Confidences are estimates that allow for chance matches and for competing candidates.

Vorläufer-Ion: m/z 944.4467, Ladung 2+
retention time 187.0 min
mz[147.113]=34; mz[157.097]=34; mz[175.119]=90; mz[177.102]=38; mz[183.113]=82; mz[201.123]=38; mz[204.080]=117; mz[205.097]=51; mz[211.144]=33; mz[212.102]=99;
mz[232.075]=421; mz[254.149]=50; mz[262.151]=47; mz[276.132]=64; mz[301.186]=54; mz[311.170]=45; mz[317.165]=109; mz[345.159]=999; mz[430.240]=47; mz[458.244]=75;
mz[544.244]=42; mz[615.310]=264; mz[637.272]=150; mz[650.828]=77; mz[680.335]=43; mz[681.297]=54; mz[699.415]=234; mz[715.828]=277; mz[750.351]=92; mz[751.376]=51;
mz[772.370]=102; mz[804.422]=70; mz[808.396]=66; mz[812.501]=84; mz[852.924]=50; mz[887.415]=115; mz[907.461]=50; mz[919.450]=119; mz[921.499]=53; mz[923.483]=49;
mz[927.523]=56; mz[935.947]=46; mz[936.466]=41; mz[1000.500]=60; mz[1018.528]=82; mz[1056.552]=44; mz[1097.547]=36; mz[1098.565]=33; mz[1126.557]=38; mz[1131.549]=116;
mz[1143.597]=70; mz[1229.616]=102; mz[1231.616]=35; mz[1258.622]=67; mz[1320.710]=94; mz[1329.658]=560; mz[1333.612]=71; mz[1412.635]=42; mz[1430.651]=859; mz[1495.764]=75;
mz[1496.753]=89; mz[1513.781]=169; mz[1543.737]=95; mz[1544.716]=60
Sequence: C[Carbamidomethyl]AIIPSDMLHISTNC[Carbamidomethyl]R
ID confidence: 99%
Elemental formula: C77H130N24O25S3; Share of listed intensity explained: 53%; Backbone bonds with an ion: 9 of 15; Protein match: Protein BANP (BANP, Q8N9N5); Position in protein: 231-246; Residues the ladder does not order: C1-A2, P5-D7, S12-C15
Assignments: 175.119 [y1], 183.113 [internal IS-H2O], 201.123 [internal IS], 204.080 [a2], 211.144 [internal IP], 232.075 [b2], 317.165 [a3], 345.159 [b3], 458.244 [b4], 544.244 [internal PSDML], 637.272 [y5], 681.297 [internal PSDMLH], 715.828 [y12++], 750.351 [y6], 772.370 [y13++], 887.415 [y7], 1000.500 [y8], 1131.549 [y9], 1412.635 [y12-H2O], 1430.651 [y12], 1543.737 [y13]

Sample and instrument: Derived from Homo sapiens. Experimental condition: strain: LoVo. The peptides result from digestion with trypsin. MS/MS fragmentation: HCD.